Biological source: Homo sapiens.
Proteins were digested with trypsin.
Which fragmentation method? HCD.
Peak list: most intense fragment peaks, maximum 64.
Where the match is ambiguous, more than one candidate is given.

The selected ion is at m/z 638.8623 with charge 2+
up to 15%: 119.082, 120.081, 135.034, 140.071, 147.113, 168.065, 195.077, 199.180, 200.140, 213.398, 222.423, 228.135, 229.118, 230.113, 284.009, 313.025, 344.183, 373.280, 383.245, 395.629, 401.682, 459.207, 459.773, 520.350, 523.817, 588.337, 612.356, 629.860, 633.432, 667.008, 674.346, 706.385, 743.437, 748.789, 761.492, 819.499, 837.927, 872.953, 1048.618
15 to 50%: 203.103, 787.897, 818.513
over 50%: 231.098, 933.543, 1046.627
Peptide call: TQ[+0.9840]IDGQLFLIK
Est. probability: 99%
Molecular formula: C59H97N13O18; Precursor mass error: +2.0 ppm; Matched intensity: 74%; Bond coverage: 9 of 10; Protein: Conserved oligomeric Golgi complex subunit 3 (COG3, Q96JB2); Protein positions: 604-614; Order not shown by the fragments: none
Explained peaks:
120.081: imm. F
147.113: y1
203.103: a2
229.118: internal-ID
231.098: b2
344.183: b3
373.280: y3
459.207: b4
520.350: y4
523.817: y9 2+
588.337: y10 2+
629.860: precursor-H2O 2+
633.432: y5
761.492: y6
818.513: y7
933.543: y8
1046.627: y9